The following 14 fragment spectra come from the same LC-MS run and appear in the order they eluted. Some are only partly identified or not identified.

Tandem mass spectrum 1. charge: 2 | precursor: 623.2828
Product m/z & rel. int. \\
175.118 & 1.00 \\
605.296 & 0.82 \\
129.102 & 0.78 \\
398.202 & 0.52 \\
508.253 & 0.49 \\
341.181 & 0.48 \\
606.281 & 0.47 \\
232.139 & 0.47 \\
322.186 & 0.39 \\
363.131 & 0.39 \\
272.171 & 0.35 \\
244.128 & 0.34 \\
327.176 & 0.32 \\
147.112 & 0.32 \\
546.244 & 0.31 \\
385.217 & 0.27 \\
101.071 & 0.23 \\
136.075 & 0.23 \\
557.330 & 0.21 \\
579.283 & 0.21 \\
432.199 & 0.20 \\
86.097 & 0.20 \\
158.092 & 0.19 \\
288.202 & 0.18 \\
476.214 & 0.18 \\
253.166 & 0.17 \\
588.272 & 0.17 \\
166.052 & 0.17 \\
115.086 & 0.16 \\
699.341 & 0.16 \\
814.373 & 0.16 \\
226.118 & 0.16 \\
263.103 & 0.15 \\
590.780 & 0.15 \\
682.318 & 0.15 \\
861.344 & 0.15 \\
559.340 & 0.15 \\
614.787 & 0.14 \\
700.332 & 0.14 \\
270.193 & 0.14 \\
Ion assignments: y1 (175.118), y2 (272.171), y3 (432.199), y4 (546.244), y7 (861.344), b2 (270.193), b3 (385.217), b6 (700.332), b7 (814.373), y1-NH3 (158.092), b2-NH3 (253.166), b6-H2O (682.318), imm L/I (86.097)
Matches:
* IRN[Deamidated]Q[Deamidated]ADNC[Carbamidomethyl]PR, 80%
* IRN[Deamidated]QADN[Deamidated]C[Carbamidomethyl]PR, 15%
The doubt is over which residue is modified.

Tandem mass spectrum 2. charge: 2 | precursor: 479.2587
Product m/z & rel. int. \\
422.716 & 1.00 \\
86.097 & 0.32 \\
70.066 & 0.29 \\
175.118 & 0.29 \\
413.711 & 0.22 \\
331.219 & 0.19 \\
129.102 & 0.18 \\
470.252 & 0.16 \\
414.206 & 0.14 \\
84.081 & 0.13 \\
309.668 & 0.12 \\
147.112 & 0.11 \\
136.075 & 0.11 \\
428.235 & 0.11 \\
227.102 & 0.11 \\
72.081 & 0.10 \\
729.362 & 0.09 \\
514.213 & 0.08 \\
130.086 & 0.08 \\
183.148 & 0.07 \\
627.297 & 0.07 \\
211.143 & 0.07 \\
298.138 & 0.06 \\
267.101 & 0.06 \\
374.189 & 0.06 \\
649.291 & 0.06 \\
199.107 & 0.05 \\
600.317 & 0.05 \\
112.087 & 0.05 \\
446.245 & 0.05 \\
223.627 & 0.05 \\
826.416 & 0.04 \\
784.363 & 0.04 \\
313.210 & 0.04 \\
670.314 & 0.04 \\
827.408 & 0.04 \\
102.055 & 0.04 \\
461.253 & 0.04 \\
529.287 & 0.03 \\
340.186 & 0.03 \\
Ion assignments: y1 (175.118), y2 (331.219), y3 (446.245), y5++ (309.668), y6++ (374.189), y7++ (422.716), b2 (211.143), b3 (340.186), b6 (627.297), y2-H2O (313.210), y3-H2O (428.235), y4-H2O (529.287), y5-H2O (600.317), y6-H2O (729.362), y7-H2O (826.416), y7-H2O++ (413.711), y7-NH3++ (414.206), a2 (183.148), prec-H2O++ (470.252), internal-PE-CO (199.107), internal-PE (227.102), internal-PEA (298.138), internal-PEATN[Deamidated] (514.213), internal-PEATN[Deamidated]R (670.314), imm P (70.066), imm L/I (86.097), imm E (102.055), imm R-NH3 (112.087)
Matches:
* IPEATN[Deamidated]RR, 99%
Precursor mass error: -1.1 ppm
Order not shown by the fragments: A4-T5

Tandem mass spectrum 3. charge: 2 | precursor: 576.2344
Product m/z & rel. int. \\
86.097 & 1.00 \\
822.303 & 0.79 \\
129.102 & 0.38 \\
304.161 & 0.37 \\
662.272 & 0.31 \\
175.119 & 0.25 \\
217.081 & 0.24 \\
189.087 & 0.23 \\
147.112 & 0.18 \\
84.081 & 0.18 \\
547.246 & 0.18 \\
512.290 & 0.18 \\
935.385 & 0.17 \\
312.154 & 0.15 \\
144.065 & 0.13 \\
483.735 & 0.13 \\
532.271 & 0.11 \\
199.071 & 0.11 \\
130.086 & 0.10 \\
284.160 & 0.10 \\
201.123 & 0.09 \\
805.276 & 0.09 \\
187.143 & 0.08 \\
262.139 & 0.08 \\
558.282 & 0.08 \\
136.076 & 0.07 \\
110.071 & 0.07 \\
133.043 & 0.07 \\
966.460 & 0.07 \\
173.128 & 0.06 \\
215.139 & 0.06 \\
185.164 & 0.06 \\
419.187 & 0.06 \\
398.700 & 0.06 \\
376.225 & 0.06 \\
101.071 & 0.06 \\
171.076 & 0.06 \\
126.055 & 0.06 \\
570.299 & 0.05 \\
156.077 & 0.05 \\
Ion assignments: y1 (175.119), y2 (304.161), y3 (419.187), y4 (547.246), y5 (662.272), y6 (822.303), y7 (935.385), b2 (217.081), y6-NH3 (805.276), b2-H2O (199.071), b3-H2O (312.154), a2 (189.087), internal-TI-CO (187.143), internal-TI (215.139), imm L/I (86.097), imm Q (101.071), imm C(cam) (133.043)
Matches:
* DTIC[Carbamidomethyl]N[Deamidated]QDER, 95%
Precursor mass error: -1.6 ppm
Order not shown by the fragments: D1-T2

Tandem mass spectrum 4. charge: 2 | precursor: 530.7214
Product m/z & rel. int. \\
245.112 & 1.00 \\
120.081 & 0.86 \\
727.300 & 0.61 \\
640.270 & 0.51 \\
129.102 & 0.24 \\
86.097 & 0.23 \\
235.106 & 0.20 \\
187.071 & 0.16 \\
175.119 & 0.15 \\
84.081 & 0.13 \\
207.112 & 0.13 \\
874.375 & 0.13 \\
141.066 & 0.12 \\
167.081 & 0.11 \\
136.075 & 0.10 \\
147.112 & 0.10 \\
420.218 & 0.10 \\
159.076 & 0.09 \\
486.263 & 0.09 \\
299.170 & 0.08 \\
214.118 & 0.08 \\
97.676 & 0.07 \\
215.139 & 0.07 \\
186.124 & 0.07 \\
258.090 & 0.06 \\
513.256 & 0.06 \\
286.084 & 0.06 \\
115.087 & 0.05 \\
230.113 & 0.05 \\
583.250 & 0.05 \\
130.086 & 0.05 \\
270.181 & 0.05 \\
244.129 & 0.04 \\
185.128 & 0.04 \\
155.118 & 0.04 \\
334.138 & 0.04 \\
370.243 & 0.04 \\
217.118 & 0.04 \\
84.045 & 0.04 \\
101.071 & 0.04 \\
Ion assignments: y1 (175.119), y4 (420.218), y5 (583.250), y6 (640.270), y7 (727.300), y8 (874.375), b2 (187.071), b3 (334.138), a2 (159.076), internal-FS-CO (207.112), internal-FS (235.106), imm F (120.081)
Matches:
* ADFSGM[Dioxidation]SSAR, 90%
Precursor mass error: -0.8 ppm
Order not shown by the fragments: A1-D2, S7-A9

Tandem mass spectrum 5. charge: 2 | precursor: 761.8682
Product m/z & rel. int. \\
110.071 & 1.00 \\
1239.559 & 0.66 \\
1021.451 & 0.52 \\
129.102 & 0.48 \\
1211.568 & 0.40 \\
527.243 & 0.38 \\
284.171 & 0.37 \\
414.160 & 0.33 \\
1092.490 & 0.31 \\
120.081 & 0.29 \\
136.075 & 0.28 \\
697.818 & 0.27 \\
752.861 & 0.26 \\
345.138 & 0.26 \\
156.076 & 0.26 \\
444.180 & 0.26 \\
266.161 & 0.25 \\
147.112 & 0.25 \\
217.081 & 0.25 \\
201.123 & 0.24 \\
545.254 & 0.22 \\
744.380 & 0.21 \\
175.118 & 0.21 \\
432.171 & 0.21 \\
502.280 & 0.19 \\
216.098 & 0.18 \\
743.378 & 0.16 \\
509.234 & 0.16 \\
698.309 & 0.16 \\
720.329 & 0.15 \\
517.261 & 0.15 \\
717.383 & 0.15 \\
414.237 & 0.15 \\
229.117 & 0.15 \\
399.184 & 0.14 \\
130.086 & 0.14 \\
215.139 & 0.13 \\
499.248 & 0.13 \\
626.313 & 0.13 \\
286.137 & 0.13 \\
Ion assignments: y1 (147.112), y2 (284.171), y4 (502.280), b4 (444.180), b6 (720.329), b9 (1021.451), b10 (1092.490), b11 (1239.559), y1-H2O (129.102), y1-NH3 (130.086), y2-H2O (266.161), a11 (1211.568), prec-H2O++ (752.861), internal-DL-CO (201.123), internal-DL (229.117), imm H (110.071), imm F (120.081), imm Y (136.075)
Matches:
* GRDDLYVSDAFHK, 99%
Precursor mass error: +0.4 ppm
Order not shown by the fragments: G1-D4, L5-Y6, V7-D9

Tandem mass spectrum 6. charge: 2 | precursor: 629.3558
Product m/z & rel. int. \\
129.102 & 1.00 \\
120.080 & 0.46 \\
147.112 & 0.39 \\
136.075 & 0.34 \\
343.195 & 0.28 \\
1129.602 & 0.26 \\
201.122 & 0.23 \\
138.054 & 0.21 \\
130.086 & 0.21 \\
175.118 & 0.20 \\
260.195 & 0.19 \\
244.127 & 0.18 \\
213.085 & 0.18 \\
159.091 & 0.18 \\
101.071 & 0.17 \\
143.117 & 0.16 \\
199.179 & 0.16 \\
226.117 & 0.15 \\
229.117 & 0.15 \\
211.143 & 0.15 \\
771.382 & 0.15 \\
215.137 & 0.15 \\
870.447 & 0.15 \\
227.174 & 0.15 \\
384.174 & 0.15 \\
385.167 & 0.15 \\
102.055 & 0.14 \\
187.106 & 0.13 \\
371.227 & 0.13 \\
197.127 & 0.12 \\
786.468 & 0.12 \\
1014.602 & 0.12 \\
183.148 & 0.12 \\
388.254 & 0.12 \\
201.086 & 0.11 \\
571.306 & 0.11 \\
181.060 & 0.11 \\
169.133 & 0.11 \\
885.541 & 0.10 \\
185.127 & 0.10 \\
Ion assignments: y1 (147.112), y2 (260.195), y4 (388.254), y11 (1129.602), b7 (771.382), b8 (870.447), y1-H2O (129.102), y1-NH3 (130.086), y4-NH3 (371.227)
Matches:
* KGLDQ[Deamidated]N[Deamidated]IVGAIK, 75%

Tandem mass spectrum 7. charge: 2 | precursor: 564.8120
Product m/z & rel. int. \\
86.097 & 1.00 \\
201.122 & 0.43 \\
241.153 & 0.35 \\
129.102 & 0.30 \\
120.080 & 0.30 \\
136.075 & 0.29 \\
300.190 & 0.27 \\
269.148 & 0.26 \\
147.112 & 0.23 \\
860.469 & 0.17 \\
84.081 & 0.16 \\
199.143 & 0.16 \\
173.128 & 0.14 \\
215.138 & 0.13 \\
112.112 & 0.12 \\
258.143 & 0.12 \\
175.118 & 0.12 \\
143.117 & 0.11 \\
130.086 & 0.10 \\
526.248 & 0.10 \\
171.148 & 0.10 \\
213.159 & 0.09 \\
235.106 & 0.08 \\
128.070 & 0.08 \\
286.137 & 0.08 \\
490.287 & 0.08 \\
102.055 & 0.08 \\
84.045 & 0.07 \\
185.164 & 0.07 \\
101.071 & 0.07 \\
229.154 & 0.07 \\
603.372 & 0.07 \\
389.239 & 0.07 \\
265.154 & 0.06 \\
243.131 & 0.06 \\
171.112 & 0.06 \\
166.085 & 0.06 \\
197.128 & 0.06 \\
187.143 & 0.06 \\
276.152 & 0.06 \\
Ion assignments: y1 (147.112), y2 (276.152), y3 (389.239), y4 (490.287), y5 (603.372), y7 (860.469), b2 (269.148), b4 (526.248), y1-H2O (129.102), y1-NH3 (130.086), y2-H2O (258.143), a1 (112.112), a2 (241.153), internal-LT-CO (187.143), internal-LT-H2O (197.128), internal-LT (215.138), internal-LE (243.131), imm E-H2O (84.045), imm K-NH3 (84.081), imm L/I (86.097), imm Q (101.071), imm E (102.055)
Matches:
* [Delta:H(2)C(2)]-IEEQLTLEK, 85%
Precursor mass error: +1.8 ppm
Order not shown by the fragments: I1-E2, E3-Q4

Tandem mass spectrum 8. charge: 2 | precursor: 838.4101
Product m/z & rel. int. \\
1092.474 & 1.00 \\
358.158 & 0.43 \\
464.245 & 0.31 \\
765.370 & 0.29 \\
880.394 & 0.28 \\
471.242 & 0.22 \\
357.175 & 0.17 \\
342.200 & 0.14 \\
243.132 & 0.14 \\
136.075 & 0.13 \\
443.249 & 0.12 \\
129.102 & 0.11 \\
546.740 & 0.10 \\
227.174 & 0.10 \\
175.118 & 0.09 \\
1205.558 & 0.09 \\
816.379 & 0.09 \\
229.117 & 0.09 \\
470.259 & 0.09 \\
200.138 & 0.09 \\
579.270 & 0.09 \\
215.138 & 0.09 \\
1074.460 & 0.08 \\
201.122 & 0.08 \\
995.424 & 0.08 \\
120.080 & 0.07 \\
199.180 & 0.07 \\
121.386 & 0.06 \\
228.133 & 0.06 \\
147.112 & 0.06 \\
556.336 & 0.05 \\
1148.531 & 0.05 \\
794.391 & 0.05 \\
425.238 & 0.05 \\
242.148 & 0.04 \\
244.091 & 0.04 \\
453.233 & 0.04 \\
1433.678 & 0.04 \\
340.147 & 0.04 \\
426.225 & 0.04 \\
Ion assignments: y1 (175.118), y4 (464.245), y5 (579.270), y7 (765.370), y8 (880.394), y9 (995.424), y10 (1092.474), y10++ (546.740), y11 (1205.558), y13 (1433.678), b2 (243.132), b3 (358.158), b4 (471.242), y10-H2O (1074.460), b3-H2O (340.147), b4-H2O (453.233), a2 (215.138), a4 (443.249), internal-LL-CO (199.180), internal-N[Deamidated]L-CO (201.122), internal-LL (227.174), internal-N[Deamidated]L (229.117), internal-N[Deamidated]LL (342.200)
Matches:
* IQ[Deamidated]N[Deamidated]LLPDDSVDSTTR, 45%
* IQN[Deamidated]LLPDDSVDSTTR with an M+1 precursor, 25%
* IQ[Deamidated]NLLPDDSVDSTTR with an M+1 precursor, 20%
Either deamidation, or the instrument picked a heavier isotope.

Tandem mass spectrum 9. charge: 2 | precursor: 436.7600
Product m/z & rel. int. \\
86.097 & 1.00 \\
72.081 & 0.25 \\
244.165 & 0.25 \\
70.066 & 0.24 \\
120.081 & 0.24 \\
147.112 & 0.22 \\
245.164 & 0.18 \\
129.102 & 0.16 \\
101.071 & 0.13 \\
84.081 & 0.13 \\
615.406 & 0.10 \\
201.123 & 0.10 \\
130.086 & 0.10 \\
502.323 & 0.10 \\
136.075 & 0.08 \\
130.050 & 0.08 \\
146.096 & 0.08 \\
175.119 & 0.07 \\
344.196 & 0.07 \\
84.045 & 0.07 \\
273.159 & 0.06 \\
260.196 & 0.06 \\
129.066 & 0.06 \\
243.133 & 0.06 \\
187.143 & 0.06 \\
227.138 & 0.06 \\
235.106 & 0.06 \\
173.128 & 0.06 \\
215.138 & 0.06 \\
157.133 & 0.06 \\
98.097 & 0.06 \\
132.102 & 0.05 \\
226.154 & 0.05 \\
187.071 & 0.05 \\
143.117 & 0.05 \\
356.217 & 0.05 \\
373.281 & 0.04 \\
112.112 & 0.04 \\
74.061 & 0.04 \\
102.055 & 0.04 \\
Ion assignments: y1 (147.112), y2 (260.196), y3 (373.281), y4 (502.323), y5 (615.406), b2 (187.071), y1-H2O (129.102), y1-NH3 (130.086), a1 (102.055), internal-LEL (356.217), imm E-H2O (84.045), imm K-NH3 (84.081), imm L/I (86.097)
Matches:
* Q[Deamidated]GALELIK, 95%
Precursor mass error: +4.5 ppm
Order not shown by the fragments: Q1-G2

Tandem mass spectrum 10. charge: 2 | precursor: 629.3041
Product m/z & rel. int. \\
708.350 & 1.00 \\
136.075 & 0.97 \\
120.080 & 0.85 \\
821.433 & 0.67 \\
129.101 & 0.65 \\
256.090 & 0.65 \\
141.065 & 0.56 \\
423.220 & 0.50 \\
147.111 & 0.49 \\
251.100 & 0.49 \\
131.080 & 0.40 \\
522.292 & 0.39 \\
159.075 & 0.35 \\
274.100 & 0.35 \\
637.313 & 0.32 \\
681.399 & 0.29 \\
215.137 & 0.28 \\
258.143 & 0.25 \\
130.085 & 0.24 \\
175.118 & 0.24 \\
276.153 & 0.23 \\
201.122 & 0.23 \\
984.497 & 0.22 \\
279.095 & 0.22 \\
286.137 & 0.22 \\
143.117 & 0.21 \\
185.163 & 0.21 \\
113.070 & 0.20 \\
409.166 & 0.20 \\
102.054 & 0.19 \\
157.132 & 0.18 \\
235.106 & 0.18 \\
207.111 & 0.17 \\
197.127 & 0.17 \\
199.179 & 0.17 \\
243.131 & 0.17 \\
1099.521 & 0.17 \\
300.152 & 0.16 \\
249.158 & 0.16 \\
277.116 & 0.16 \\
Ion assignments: y1 (147.111), y2 (276.153), y3 (423.220), y4 (522.292), y5 (637.313), y6 (708.350), y7 (821.433), y8 (984.497), y9 (1099.521), b2 (159.075), b3 (274.100), y1-H2O (129.101), y1-NH3 (130.085), y2-H2O (258.143), b2-H2O (141.065), b3-H2O (256.090), a2 (131.080), internal-N[Deamidated]Y-CO (251.100), internal-FE (277.116), internal-N[Deamidated]Y (279.095), internal-ADV (286.137), internal-LAD (300.152), imm E (102.054), imm F (120.080), imm Y (136.075)
Matches:
* GTN[Deamidated]YLADVFEK, 99%
Precursor mass error: +0.9 ppm
Order not shown by the fragments: G1-T2

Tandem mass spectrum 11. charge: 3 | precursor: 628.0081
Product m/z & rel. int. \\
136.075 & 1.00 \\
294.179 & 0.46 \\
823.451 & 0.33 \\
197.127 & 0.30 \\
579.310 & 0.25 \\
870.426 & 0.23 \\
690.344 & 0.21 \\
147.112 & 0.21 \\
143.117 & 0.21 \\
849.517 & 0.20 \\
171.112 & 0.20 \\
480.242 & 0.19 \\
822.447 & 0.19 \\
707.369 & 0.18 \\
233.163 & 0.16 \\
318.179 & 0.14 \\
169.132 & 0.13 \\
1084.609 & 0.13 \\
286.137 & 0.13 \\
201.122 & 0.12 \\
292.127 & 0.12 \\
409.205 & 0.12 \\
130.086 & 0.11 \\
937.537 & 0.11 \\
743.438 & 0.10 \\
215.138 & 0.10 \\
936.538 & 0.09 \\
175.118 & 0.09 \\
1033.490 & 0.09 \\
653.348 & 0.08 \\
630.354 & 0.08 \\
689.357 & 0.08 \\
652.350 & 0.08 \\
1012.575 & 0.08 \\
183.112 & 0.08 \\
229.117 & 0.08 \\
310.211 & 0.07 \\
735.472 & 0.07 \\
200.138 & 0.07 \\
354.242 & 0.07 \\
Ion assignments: y1 (147.112), y2 (294.179), y3 (409.205), y4 (480.242), y5 (579.310), y6 (707.369), y7 (870.426), y8 (1033.490), b2 (197.127), b3 (310.211), b7 (735.472), b8 (849.517), b9 (1012.575), b11++ (652.350), y1-NH3 (130.086), y6-H2O (689.357), y6-NH3 (690.344), a2 (169.132), internal-GI-CO (143.117), internal-GI (171.112), internal-SI-H2O (183.112), internal-SI (201.122), internal-VAD (286.137), internal-YQ (292.127), imm Y (136.075)
Matches:
* [Delta:H(2)C(2)]-LGIKPSINYYQVADFK, 85%
Precursor mass error: -0.6 ppm
Order not shown by the fragments: L1-G2, K4-I7

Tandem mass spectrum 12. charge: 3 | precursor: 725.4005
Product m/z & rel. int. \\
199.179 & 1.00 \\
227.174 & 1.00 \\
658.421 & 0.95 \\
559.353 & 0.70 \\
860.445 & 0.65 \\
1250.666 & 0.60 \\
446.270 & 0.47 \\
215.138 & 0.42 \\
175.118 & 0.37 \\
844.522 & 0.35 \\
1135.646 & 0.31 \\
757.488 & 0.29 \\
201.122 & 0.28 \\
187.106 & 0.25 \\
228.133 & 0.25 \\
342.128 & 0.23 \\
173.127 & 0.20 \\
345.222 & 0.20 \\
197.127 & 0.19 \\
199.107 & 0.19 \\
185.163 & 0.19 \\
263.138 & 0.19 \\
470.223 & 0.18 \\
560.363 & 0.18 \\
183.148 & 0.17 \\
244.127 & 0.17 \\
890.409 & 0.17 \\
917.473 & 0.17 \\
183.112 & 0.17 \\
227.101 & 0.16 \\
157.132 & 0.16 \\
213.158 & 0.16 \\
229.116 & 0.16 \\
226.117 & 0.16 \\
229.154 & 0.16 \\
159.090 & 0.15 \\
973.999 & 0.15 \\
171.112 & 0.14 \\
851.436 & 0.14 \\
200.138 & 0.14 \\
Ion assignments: y1 (175.118), y3 (345.222), y4 (446.270), y5 (559.353), y6 (658.421), y7 (757.488), y8 (844.522), y11 (1135.646), y12 (1250.666), y16++ (860.445), y17++ (917.473), y18++ (973.999), b2 (227.174), y16-H2O++ (851.436), a2 (199.179), internal-GL (171.112), internal-VI-CO (185.163), internal-SV (187.106), internal-IT-H2O (197.127), internal-PQ[Deamidated]-CO (199.107), internal-LN-CO (200.138), internal-VI (213.158), internal-IT (215.138), internal-PQ[Deamidated] (227.101), internal-LN (228.133), internal-DK (244.127), internal-PQ[Deamidated]D (342.128), internal-PQ[Deamidated]DK (470.223)
Matches:
* ILLNPQ[Deamidated]DKDGSFSVVITGLR with an M+1 precursor, 80%
* ILLN[Deamidated]PQDKDGSFSVVITGLR with an M+1 precursor, 5%

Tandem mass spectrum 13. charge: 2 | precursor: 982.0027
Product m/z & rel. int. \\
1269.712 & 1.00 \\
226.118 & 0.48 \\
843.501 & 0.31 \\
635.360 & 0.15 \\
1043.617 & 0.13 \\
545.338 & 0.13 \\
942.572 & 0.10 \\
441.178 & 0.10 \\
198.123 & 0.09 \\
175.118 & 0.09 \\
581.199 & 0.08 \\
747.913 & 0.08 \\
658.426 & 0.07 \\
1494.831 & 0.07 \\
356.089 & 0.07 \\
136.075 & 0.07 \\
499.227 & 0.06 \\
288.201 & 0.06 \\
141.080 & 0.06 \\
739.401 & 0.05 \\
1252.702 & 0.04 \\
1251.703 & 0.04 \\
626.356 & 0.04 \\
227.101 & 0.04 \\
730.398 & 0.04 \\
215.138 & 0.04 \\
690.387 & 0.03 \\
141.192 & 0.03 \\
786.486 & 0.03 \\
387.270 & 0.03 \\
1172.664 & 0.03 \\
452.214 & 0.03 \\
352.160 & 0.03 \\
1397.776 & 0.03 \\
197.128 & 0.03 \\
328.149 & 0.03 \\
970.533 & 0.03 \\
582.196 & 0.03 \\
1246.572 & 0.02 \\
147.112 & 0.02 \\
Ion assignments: y1 (175.118), y2 (288.201), y3 (387.270), y5 (545.338), y6 (658.426), y7 (786.486), y8 (843.501), y9 (942.572), y10 (1043.617), y11 (1172.664), y12 (1269.712), y12++ (635.360), y13 (1397.776), y14 (1494.831), y14++ (747.913), b3 (356.089), y12-H2O (1251.703), y12-NH3 (1252.702), y12-H2O++ (626.356), y13-H2O++ (690.387), y14-NH3++ (739.401), internal-PQ-CO (198.123), internal-PQ (226.118), internal-PE (227.101), internal-PET (328.149), internal-PQPE (452.214)
Matches:
* FC[Trioxidation]GLPQPETVGQLGTVLR, 85%
Precursor mass error: +1.4 ppm
Order not shown by the fragments: F1-G3, G14-T15

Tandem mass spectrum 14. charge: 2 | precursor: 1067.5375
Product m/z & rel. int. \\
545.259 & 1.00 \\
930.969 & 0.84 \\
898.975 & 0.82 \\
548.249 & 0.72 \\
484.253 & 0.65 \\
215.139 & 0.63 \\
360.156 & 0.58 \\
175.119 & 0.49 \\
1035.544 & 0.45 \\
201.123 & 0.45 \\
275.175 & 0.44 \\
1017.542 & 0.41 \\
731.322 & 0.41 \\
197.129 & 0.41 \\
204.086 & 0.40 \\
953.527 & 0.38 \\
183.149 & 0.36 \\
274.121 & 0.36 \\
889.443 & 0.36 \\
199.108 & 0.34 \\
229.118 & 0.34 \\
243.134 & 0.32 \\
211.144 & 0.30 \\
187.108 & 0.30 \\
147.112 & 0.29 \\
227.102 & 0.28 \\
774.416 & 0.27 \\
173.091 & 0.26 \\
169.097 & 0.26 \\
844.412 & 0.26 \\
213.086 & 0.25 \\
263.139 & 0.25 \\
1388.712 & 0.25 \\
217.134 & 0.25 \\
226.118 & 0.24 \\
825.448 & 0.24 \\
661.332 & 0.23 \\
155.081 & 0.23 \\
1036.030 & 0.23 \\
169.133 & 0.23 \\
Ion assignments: y1 (175.119), y4 (548.249), y5 (661.332), y6 (774.416), y7 (889.443), y8 (1017.542), y11 (1388.712), b2 (274.121), y4-CH4SO (484.253), y7-CH4SO (825.448)
Matches:
* SWPFNLEEIKDLLPEM[Oxidation]R with an M+1 precursor, 80%
* SWPFN[Deamidated]LEEIKDLLPEM[Oxidation]R, 15%
Either deamidation, or the instrument picked a heavier isotope.

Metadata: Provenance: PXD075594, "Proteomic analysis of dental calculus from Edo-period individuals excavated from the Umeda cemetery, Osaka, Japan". The biological material was derived from Homo sapiens. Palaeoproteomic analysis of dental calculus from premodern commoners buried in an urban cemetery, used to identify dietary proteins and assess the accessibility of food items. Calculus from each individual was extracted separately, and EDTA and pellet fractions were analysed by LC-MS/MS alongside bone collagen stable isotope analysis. Calculus (<10 mg) decalcified with EDTA (Tryps-IN protocol); EDTA supernatant and washed pellet fractions digested with trypsin and Lys-C, C18 StageTip cleanup; LC-MS/MS on Orbitrap Q Exactive Plus. Conditions of this sample: material: dental calculus (archaeological). Digestion protease: trypsin. Fragmentation by HCD; spectra measured on Q Exactive Plus.